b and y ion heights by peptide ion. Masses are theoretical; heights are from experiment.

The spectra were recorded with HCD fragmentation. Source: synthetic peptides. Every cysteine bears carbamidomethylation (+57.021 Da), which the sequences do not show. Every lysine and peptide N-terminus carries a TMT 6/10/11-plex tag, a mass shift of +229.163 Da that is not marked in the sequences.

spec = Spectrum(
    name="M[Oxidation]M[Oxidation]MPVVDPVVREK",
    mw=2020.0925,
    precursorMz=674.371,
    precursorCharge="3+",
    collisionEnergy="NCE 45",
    mz=np.array([331.213,376.276,377.206,380.748,430.282,478.808,505.318,524.241,536.322,655.281,661.419,683.916,749.437,760.488,956.609,1071.636,1170.704,1366.826]),
    intensity=np.array([2,16,4,3,2,100,14,2,1,2,2,6,1,2,22,2,2,2]),
    ann=["y3^2","y1","b1","y4^2","y5^2","y6^2","y2","b2","y7^2","b3","y3","y10^2","y11^2","y4","y6","y7","y8","y10"]
)

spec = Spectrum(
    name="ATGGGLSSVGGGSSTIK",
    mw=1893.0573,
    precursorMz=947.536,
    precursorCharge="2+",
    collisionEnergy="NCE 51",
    mz=np.array([301.207,376.276,402.255,459.276,489.360,516.298,573.319,590.407,677.440,686.403,773.435,860.468,935.536,959.536,1016.557]),
    intensity=np.array([100,49,36,26,10,47,82,3,2,24,17,7,1,1,1]),
    ann=["b1","y1","b2","b3","y2","b4","b5","y3","y4","b6","b7","b8","y8","b9","b10"]
)

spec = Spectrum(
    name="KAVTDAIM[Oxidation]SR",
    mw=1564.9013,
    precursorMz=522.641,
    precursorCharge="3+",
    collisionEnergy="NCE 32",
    mz=np.array([175.119,262.151,294.218,329.736,379.270,429.794,487.308,522.826,579.368,593.308,652.886,696.402,708.334,809.382,908.451,979.488]),
    intensity=np.array([31,5,14,21,38,12,100,74,44,20,14,7,5,13,3,4]),
    ann=["y1","y2","b1^2","b2^2","b3^2","b4^2","b5^2","b6^2","b7^2","y5","b8^2","b9^2","y6","y7","y8","y9"]
)

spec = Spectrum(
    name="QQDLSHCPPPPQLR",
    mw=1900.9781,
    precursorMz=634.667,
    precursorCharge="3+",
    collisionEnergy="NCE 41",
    mz=np.array([175.119,257.161,288.203,305.687,354.214,358.229,402.740,416.262,469.748,486.287,513.314,549.764,601.314,610.367,707.420,714.398,801.430,804.473,938.489,964.503]),
    intensity=np.array([13,3,3,17,14,19,4,1,6,12,21,4,100,46,48,43,67,70,5,10]),
    ann=["y1","y4^2","y2","y5^2","y6^2","b1","y7^2","y3","b6^2","b2","y4","b7^2","b3","y5","y6","b4","b5","y7","b6","y8"]
)

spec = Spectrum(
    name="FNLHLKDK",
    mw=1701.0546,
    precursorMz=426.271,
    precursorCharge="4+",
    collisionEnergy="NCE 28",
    mz=np.array([366.906,371.216,376.276,377.239,404.594,424.784,427.758,442.615,442.936,481.326,491.282,549.855,604.366,606.387,741.424]),
    intensity=np.array([18,27,7,3,11,61,5,1,7,100,27,22,33,2,2]),
    ann=["y5^3","b4^2","y1","b1","b6^3","y3^2","b5^2","y7^3","b7^3","y4^2","b2","y5^2","b3","b6^2","b4"]
)

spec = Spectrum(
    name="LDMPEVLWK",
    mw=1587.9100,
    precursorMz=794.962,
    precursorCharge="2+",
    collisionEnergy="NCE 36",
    mz=np.array([343.254,376.276,458.281,562.355,589.322,675.439,686.374,774.508,815.417,903.550,914.485,1000.603,1027.570,1131.643,1213.649,1246.670]),
    intensity=np.array([17,34,100,37,32,22,3,11,21,3,20,29,16,13,3,6]),
    ann=["b1","y1","b2","y2","b3","y3","b4","y4","b5","y5","b6","y6","b7","y7","b8","y8"]
)

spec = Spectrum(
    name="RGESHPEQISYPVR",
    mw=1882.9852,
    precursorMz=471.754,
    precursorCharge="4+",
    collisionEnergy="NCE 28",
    mz=np.array([175.119,186.124,266.147,267.655,274.187,311.171,330.187,341.512,367.713,371.240,384.198,398.717,421.893,431.743,447.243,450.904,511.764,534.303,544.790,575.794,621.336,632.336,659.367,675.852,734.420,757.383,796.426,862.478,991.521]),
    intensity=np.array([7,6,1,3,2,2,3,28,4,50,84,100,9,2,3,14,56,26,20,75,68,8,2,8,18,2,3,13,2]),
    ann=["y1","y3^2","b5^3","y4^2","y2","y5^2","b4^2","b7^3","y6^2","y3","b8^3","b5^2","b9^3","y7^2","b6^2","b10^3","b7^2","y4","y9^2","b8^2","y5","b9^2","b4","b10^2","y6","b11^2","b5","y7","y8"]
)

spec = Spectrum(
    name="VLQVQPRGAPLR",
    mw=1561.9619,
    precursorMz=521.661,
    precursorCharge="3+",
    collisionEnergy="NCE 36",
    mz=np.array([175.119,288.203,329.239,383.738,385.256,442.323,447.767,456.293,497.301,513.314,525.835,554.345,561.331,570.381,589.864,617.873,638.390,669.450,694.932,766.468,797.508,993.595,1234.738]),
    intensity=np.array([100,2,27,10,11,33,4,5,4,29,8,8,10,76,75,37,19,39,56,2,20,2,5]),
    ann=["y1","y2","b1","y7^2","y3","b2","y8^2","y4","y9^2","y5","b7^2","b8^2","y10^2","b3","b9^2","y11^2","b10^2","b4","b11^2","y7","b5","y9","y11"]
)

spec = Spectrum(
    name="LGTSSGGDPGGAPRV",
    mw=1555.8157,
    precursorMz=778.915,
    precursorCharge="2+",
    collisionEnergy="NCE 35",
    mz=np.array([343.254,371.240,400.276,501.323,588.355,653.373,675.387,720.376,732.409,789.430,904.457,969.475,1056.507,1115.553,1186.590,1214.576]),
    intensity=np.array([8,2,3,4,3,100,2,1,1,2,69,1,2,3,3,5]),
    ann=["b1","y3","b2","b3","b4","y7","b5","b14^2","b6","b7","b8","y11","y12","b11","b12","y14"]
)